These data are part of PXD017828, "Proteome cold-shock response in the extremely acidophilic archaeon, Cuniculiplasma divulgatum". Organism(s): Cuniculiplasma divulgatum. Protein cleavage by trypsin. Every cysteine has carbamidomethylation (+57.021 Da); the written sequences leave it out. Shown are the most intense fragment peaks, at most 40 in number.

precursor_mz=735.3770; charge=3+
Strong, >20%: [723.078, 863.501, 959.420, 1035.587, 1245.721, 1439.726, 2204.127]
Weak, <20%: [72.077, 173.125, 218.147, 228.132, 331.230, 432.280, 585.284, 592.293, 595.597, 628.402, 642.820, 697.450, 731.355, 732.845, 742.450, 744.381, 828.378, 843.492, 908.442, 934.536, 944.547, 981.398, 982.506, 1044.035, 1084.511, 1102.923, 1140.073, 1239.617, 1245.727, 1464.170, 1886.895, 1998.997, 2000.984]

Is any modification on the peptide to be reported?
No reportable modification.

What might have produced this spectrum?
{"VQLDEENMPITAGNFITLAK": "high"}

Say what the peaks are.
218.147: y2, 331.230: y3, 432.280: y4, 863.501: y8, 934.536: y9, 1035.587: y10, 1245.721: y12, 228.132: b2, 585.284: b5, 828.378: b7, 959.420: b8, 1044.035: y19-H2O++, 2204.127: precursor

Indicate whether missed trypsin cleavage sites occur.
Missed cleavages: none.

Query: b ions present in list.
b2, b5, b7 and b8.

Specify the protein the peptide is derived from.
peptidylprolyl isomerase (CPM_1142, A0A1R4A7M1), residues 15 to 34; it is shared, with other genes numbering 1.

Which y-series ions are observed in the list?
y2, y3, y4, y8, y9, y10 and y12.